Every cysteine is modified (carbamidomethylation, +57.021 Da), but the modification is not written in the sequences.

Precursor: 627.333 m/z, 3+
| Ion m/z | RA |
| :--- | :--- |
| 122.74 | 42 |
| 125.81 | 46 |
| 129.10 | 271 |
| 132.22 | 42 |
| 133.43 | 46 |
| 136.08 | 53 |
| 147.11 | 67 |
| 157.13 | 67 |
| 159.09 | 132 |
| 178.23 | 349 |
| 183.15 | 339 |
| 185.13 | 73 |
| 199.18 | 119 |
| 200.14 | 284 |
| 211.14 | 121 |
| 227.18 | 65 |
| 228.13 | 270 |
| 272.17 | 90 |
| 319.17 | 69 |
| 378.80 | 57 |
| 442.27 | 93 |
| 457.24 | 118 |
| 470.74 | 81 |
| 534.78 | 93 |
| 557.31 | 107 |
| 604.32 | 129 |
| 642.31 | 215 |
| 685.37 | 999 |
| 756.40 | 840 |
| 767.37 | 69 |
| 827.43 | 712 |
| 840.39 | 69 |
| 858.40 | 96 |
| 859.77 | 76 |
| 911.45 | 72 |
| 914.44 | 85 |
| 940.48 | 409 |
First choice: NLEAVDVQALAAGAN(deam)AVPR
Estimated probability: 0.98
Theoretical neutral mass: 1878.9799 Da | Matched intensity: 61% | Backbone bonds with an ion: 9 of 18 | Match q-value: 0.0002 | Precursor neutral mass: 1878.977 Da | Order not shown by the fragments: N1-L2, E3-D6, V7-A9, G13-A14, A16-V17, P18-R19
Fragment ions:
272.17  y2
442.27  y4
557.31  y5
685.37  y7
756.40  y8
827.43  y9
228.13  b2
642.31  b6
940.48  b9
200.14  a2
157.13  int. AL-CO
185.13  int. AL

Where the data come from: The study's record names Spodoptera frugiperda and Trichoplusia ni. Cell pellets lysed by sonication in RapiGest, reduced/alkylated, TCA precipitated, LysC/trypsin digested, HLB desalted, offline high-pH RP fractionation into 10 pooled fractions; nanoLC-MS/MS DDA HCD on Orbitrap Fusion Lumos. The enzyme used for digestion was trypsin. Fragments with a clear isotope pattern were recalculated as singly charged ions.